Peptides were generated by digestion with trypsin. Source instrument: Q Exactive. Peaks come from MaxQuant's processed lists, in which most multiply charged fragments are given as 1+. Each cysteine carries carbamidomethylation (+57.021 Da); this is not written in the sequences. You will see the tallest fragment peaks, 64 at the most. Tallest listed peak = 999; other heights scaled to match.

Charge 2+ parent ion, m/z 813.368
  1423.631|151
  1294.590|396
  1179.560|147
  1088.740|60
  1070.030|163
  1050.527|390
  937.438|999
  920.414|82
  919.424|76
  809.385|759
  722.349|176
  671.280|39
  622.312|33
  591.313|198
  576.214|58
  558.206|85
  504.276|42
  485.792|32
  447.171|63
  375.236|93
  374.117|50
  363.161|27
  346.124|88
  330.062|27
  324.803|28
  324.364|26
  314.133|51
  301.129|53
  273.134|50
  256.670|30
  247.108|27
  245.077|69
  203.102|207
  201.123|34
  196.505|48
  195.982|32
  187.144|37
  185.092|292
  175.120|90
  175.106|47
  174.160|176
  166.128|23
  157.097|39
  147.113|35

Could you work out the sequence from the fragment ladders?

Precursor at m/z 813.368 and 2+, hence neutral mass 1624.721 Da.

y ladder, read from the C-terminal end, beginning with water plus a proton (19.018):
y1 175.120: +156.102 = R
y3 375.236: +200.116 = maybe L/I + S, or T + V; order not shown
y4 504.276: +129.040 = E
y5 591.313: +87.037 = S
y6 722.349: +131.036 = M
y7 809.385: +87.036 = S
y8 937.438: +128.053 = Q
y9 1050.527: +113.089 = L/I
y10 1179.560: +129.033 = E
y11 1294.590: +115.030 = D
y12 1423.631: +129.041 = E
Beyond the last y ion, up to the whole peptide (MH+): 202.10 = possibly T + T

Reading the b ions from the N-terminus, with a proton (1.007) as the start:
b2 203.102: +202.095 = maybe A + M, or T + T; order not shown
b4 447.171: +244.069 = maybe D + E, or M(+15.99) + P; order not shown
b5 576.214: +129.043 = E

What the steps support is <202.095>EDELQSMSE<200.116>R; they leave the rest open. L stands for leucine or isoleucine, which have the same mass.

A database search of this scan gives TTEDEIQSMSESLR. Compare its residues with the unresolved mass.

TT accounts for the 202.095 gap (calc. 202.095).
SL accounts for the 200.116 gap (calc. 200.116).
Calculated mass 1624.725 Da; observed 1624.721 Da.

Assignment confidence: 99%
Interpreted peaks: 175.106 -> a2, 175.120 -> y1, 185.092 -> b2-H2O, 201.123 -> SL internal, 203.102 -> b2, 245.077 -> ED internal, 314.133 -> b3-H2O, 346.124 -> TED internal, 374.117 -> EDE internal, 375.236 -> y3, 447.171 -> b4, 504.276 -> y4, 558.206 -> b5-H2O, 576.214 -> b5, 591.313 -> y5, 671.280 -> b6-H2O, 722.349 -> y6, 809.385 -> y7, 919.424 -> y8-H2O, 920.414 -> y8-NH3, 937.438 -> y8, 1050.527 -> y9, 1179.560 -> y10, 1294.590 -> y11, 1423.631 -> y12